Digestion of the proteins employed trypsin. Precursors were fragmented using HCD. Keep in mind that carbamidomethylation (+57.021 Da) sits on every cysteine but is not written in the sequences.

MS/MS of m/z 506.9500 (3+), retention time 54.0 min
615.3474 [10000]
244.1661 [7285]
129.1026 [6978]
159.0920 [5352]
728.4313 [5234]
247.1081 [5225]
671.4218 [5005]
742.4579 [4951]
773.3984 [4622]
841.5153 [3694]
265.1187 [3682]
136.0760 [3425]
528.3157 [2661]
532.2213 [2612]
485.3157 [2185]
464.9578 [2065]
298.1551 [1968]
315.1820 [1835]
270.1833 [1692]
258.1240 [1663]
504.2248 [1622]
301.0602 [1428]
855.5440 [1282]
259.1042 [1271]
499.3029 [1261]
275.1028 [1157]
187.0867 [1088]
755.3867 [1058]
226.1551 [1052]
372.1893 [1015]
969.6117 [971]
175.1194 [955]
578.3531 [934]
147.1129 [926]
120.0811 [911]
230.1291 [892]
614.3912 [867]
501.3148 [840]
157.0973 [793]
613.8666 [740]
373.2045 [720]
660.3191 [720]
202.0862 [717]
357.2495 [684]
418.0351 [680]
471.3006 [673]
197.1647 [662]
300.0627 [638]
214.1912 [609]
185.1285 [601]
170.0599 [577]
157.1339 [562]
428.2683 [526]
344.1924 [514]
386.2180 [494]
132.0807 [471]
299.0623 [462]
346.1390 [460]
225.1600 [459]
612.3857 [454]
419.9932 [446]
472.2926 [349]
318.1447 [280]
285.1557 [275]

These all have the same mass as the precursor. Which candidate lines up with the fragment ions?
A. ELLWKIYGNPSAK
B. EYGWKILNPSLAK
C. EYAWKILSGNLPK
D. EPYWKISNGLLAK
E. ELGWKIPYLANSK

C fits best. Compare the matched b and y ions: 1 for A, 6 for B, 10 for C, 2 for D and 1 for E.

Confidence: confident, 99%
Peak identities: 615.3474 = y6, 244.1661 = y2, 129.1026 = y1-H2O, 159.0920 = Imm-W, 728.4313 = y7, 773.3984 = b6-H2O, 841.5153 = y8, 265.1187 = a2, 136.0760 = Imm-Y, 528.3157 = y5, 532.2213 = b4-H2O, 315.1820 = internal WK, 258.1240 = internal AW, 259.1042 = internal SGN, 499.3029 = internal AWKI, 275.1028 = b2-H2O, 226.1551 = y2-H2O, 372.1893 = internal LSGN, 969.6117 = y9, 578.3531 = y10(2+), 147.1129 = y1, 230.1291 = internal AW-CO, 613.8666 = y11(2+), 660.3191 = b5-H2O, 357.2495 = y3, 428.2683 = internal WKI, 386.2180 = internal AWK, 346.1390 = b3-H2O, 285.1557 = internal GNL